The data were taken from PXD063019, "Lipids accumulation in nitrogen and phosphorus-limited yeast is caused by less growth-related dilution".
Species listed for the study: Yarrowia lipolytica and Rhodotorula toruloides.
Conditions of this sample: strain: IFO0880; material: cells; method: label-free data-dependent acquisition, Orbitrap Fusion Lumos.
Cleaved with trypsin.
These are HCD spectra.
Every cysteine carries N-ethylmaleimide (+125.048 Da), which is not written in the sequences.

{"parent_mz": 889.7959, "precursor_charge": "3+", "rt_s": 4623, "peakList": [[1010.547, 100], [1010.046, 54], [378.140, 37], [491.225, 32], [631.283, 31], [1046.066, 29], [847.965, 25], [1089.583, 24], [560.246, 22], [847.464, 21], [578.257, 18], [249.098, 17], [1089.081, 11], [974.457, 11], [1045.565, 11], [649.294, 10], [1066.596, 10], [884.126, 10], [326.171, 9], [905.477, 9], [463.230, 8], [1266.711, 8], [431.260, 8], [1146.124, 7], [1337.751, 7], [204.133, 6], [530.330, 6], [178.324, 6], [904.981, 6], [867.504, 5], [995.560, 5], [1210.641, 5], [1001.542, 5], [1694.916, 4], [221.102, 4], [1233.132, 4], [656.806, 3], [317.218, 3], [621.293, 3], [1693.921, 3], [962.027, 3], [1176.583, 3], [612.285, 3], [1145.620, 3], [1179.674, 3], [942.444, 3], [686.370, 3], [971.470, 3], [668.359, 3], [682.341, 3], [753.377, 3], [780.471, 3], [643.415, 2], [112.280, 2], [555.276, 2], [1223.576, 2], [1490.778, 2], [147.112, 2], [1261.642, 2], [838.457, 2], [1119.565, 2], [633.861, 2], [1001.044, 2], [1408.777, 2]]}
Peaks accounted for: 1010.547 = y20++ 13C, 1010.046 = y20++, 378.140 = b3+, 491.225 = b4+, 631.283 = b6-H2O+, 847.965 = y17++ 13C, 1089.583 = y22++ 13C, 560.246 = b5-H2O+, 847.464 = y17++, 578.257 = b5+, 249.098 = b2+, 1089.081 = y22++, 974.457 = b9+, 1045.565 = y21++, 649.294 = b6+, 1066.596 = y10+, 884.126 = prec-NH3+++, 326.171 = internal-PLD, 905.477 = y18++ 13C, 463.230 = a4+, 1266.711 = y12+, 431.260 = y4+, 1146.124 = y23++ 13C, 1337.751 = y13+, 204.133 = y2+, 530.330 = y5+, 904.981 = y18++, 867.504 = y8+, 995.560 = y9+, 1001.542 = y20-NH3++, 1694.916 = y17+ 13C, 221.102 = a2+, 656.806 = b13-H2O++, 317.218 = y3+, 621.293 = b12-H2O++, 1693.921 = y17+, 1145.620 = y23++, 1179.674 = y11+, 780.471 = y7+, 643.415 = y6+, 147.112 = y1+, 838.457 = y17-H2O++, 633.861 = y12++, 1001.044 = y20-H2O++, 1408.777 = y14+
Leading candidate: (-17.03)-QHELSAPLDPTSAASLAQSHIVNIGK, firm, 99%
Mods: cyclisation to pyroglutamate on the N-terminus | Formula: C116H187N33O39 | Error: -0.2 ppm | Bonds covered: 21 of 25 | Residues whose order the peaks leave open: Q1-H2, P7-L8, P10-S12